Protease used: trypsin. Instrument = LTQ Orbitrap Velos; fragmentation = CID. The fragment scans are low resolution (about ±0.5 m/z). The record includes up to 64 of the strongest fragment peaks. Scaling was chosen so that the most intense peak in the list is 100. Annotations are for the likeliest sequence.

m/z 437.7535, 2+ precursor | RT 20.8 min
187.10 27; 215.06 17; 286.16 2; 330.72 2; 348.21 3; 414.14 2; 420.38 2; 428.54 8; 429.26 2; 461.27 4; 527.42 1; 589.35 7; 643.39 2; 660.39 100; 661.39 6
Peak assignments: 348.21: y3 +NSK, 461.27: y4 +L, 589.35: y5 +Q, 660.39: y6 +A, 215.06: b2 +TI, 286.16: b3 +A, 414.14: b4 +Q, 527.42: b5 +L, 643.39: y6-NH3, 187.10: a2, 428.54: parent-H2O^2, 661.39: y6 13C
Plausible peptides:
* TIAQLNSK, probability 0.99
Mass error: +0.5 ppm | Explained intensity: 97% | Bond coverage: 4 of 7 | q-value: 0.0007 | Precursor neutral mass: 873.492 Da